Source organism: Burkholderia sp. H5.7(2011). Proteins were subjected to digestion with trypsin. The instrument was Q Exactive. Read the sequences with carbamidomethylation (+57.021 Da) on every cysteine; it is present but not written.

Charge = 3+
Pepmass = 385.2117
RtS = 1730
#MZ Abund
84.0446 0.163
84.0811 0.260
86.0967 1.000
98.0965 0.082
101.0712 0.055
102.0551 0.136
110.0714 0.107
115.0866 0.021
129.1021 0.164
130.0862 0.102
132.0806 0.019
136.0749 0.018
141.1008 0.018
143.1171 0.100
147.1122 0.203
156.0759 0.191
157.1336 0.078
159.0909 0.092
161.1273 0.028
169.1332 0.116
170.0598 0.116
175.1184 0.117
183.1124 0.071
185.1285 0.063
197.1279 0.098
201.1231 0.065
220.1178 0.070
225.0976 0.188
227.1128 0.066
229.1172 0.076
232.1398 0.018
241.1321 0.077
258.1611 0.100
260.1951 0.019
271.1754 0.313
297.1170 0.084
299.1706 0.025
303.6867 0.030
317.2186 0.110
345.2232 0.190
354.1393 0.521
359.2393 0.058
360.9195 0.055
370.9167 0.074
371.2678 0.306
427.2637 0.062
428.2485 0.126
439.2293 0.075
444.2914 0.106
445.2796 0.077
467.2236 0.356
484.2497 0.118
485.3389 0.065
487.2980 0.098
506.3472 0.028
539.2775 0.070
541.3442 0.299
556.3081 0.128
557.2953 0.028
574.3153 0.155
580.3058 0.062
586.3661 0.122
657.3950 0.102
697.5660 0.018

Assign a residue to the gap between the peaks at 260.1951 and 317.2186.
The match is glycine (G): gap 57.0235, residue mass 57.0215.

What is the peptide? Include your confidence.
SHEIIEQGLK (99%)

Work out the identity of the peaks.
84.0446: Imm-E-H2O
84.0811: Imm-K-NH3
86.0967: Imm-L/I
101.0712: Imm-Q
102.0551: Imm-E
110.0714: Imm-H
129.1021: y(1)-H2O
130.0862: y(1)-NH3
147.1122: y(1)
225.0976: b(2)
260.1951: y(2)
299.1706: QGL internal
317.2186: y(3)
354.1393: b(3)
427.2637: y(4)-H2O
428.2485: y(4)-NH3
439.2293: a(4)
445.2796: y(4)
467.2236: b(4)
556.3081: y(5)-H2O
557.2953: y(5)-NH3
574.3153: y(5)
580.3058: b(5)